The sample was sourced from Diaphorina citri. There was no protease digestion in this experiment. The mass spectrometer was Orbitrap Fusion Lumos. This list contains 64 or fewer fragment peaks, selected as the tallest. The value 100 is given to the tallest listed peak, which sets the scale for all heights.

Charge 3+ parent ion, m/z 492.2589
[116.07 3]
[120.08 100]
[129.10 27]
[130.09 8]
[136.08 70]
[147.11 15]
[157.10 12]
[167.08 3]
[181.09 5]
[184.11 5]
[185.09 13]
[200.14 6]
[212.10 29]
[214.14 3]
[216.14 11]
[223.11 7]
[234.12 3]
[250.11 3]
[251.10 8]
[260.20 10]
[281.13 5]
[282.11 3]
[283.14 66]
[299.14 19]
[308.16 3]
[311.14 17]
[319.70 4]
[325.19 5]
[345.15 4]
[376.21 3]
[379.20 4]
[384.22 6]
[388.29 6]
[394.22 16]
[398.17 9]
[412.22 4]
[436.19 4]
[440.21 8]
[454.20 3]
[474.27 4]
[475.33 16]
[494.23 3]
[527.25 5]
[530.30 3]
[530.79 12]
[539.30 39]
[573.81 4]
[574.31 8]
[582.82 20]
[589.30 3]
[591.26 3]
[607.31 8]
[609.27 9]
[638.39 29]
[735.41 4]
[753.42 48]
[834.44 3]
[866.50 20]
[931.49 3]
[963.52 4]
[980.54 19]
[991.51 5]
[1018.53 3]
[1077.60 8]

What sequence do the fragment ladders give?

A precursor at m/z 492.2589 with charge 3+ means a neutral mass of 1473.755 Da.

y series, reading in from the C-terminus, initial value water plus a proton (19.018):
y1 147.11: +128.09 = K
y2 260.20: +113.09 = L/I
y3 388.29: +128.09 = K
y4 475.33: +87.04 = S
y5 638.39: +163.06 = Y
y6 753.42: +115.03 = D
y7 866.50: +113.08 = L/I
y8 980.54: +114.04 = N
y9 1077.60: +97.06 = P
MH+ minus the last y ion: 397.16 = unidentified residues

Starting from a proton (1.007), the b series reads from the N-terminus:
b2 311.14: +310.13 = possibly F + Y (order not shown)
b3 398.17: +87.03 = S
b5 609.27: +211.10 = possibly N + P (order not shown)

From these steps alone: {310.13}SPNLDYSKLK. L stands for leucine or isoleucine, which have the same mass.

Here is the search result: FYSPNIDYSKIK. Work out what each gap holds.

310.13 = FY (calculated 310.132)
The whole peptide comes to 1473.750 Da, against 1473.755 measured.

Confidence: 99%
Peak annotations: {"120.08": "immonium F", "136.08": "immonium Y", "283.14": "a2", "753.42": "y6", "539.30": "y9++", "212.10": "internal-PN", "638.39": "y5", "129.10": "y1-H2O", "866.50": "y7", "582.82": "y10++", "980.54": "y8", "299.14": "internal-SPN", "311.14": "b2", "475.33": "y4", "147.11": "y1", "185.09": "internal-SP", "530.79": "y9-NH3++", "157.10": "internal-SP-CO", "216.14": "internal-SK", "260.20": "y2", "609.27": "b5", "398.17": "b3", "574.31": "y10-NH3++", "251.10": "internal-YS", "1077.60": "y9", "440.21": "internal-PNID", "130.09": "y1-NH3", "223.11": "internal-YS-CO", "388.29": "y3", "281.13": "internal-SPN-H2O", "184.11": "internal-PN-CO", "325.19": "internal-PNI", "379.20": "internal-YSK", "963.52": "y8-NH3", "735.41": "y6-H2O", "412.22": "internal-SPNI", "573.81": "y10-H2O++", "319.70": "y5++", "530.30": "y9-H2O++", "494.23": "internal-DYSK", "591.26": "b5-H2O", "167.08": "internal-SP-H2O"}